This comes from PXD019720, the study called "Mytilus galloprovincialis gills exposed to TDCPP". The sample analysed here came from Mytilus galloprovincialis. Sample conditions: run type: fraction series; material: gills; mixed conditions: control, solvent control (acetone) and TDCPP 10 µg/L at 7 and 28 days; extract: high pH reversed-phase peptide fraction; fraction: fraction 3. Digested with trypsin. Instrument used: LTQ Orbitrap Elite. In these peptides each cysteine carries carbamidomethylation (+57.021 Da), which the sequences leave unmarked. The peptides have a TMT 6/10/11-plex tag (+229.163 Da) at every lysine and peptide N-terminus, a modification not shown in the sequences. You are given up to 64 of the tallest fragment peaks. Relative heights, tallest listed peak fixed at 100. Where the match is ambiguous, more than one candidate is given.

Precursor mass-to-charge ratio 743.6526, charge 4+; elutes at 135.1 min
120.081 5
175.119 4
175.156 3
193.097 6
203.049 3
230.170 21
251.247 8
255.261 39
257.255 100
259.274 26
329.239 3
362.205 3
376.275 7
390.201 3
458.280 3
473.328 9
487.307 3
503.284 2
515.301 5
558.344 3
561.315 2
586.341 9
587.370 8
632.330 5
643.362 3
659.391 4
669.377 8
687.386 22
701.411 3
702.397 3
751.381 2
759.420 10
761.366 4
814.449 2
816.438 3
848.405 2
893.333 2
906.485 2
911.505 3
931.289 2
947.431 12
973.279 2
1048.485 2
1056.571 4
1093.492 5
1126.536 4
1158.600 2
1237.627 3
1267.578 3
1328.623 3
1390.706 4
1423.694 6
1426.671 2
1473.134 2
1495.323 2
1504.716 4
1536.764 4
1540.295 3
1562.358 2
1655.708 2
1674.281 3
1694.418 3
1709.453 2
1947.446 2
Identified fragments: [(120.081, "immonium F"), (230.170, "whole tag"), (329.239, "b1"), (376.275, "y1"), (458.280, "b2"), (473.328, "y2"), (487.307, "a3"), (515.301, "b3"), (558.344, "a4"), (586.341, "b4"), (587.370, "y4"), (659.391, "a5"), (669.377, "b5-H2O"), (687.386, "b5"), (702.397, "y5"), (759.420, "y6"), (814.449, "internal PTKEE"), (906.485, "y7"), (911.505, "internal PPTKEE")]
Candidate: VEGATPPPTKEEIEEFGDGGPK 99%
Modifications: only the fixed ones
Calculated monoisotopic mass: 2970.5795 Da
Error: +0.6 ppm
Bond coverage: 11 of 21
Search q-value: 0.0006
Measured neutral mass: 2970.581 Da
Order not fixed by the main ion series: P6-E15